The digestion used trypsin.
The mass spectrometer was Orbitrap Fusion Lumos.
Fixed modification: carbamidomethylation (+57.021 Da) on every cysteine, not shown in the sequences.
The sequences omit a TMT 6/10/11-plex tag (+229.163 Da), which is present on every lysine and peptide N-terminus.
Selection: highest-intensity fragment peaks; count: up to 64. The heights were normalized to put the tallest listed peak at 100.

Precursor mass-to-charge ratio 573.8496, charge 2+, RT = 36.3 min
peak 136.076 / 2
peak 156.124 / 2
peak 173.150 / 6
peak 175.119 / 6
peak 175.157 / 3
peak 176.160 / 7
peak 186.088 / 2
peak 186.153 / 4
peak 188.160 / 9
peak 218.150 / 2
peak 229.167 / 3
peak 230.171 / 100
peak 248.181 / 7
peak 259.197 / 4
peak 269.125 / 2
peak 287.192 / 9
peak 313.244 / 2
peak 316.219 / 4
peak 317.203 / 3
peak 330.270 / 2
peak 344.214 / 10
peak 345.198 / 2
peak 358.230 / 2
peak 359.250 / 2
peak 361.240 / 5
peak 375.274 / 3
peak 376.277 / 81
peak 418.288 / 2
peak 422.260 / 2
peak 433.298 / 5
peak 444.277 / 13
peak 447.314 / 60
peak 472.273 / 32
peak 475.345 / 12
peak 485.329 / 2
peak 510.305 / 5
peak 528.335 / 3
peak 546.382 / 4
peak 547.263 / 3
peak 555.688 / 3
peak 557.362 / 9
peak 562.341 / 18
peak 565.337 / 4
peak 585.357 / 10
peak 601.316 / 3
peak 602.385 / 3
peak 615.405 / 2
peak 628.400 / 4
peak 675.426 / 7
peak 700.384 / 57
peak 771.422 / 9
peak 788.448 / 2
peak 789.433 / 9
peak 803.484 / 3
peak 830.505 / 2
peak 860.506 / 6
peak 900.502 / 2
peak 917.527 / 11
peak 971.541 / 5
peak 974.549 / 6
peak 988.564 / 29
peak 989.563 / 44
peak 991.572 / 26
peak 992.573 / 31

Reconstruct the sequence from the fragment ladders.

The precursor at m/z 573.8496, charge 2+, has a neutral mass of 1145.685 Da.

Start at 19.018 (water plus a proton) and follow the y series from the C-terminus:
y1 376.277: +357.259 = K(+229.16)
y2 447.314: +71.037 = A
y3 562.341: +115.027 = D
y4 675.426: +113.085 = L/I
y5 803.484: +128.058 = Q
y6 860.506: +57.022 = G
The whole peptide (MH+) lies 286.19 above the last y ion, matching G with the terminal +229.16

The b series goes from the N-terminus, and its starting value is a proton (1.007):
b1 287.192: +286.185 = G with the terminal +229.16
b2 344.214: +57.022 = G
b3 472.273: +128.059 = Q
b4 585.357: +113.084 = L/I
b5 700.384: +115.027 = D
b6 771.422: +71.038 = A
From the last b ion up to MH+ less water: 357.26 = K(+229.16)

The sequence assigned to this spectrum is GGQIDAK, and its computed mass is 1145.681 Da. The ladders do not distinguish L from I.

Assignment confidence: confident, 99%
Fragment matches: 376.28 = y1+, 447.31 = y2+, 562.34 = y3+, 675.43 = y4+, 803.48 = y5+, 860.51 = y6+, 287.19 = b1+, 344.21 = b2+, 472.27 = b3+, 585.36 = b4+, 700.38 = b5+, 771.42 = b6+, 359.25 = y1-NH3+, 259.20 = a1+, 316.22 = a2+, 444.28 = a3+, 557.36 = a4+, 565.34 = prec-NH3++, 186.09 = internal GQ, 230.17 = whole tag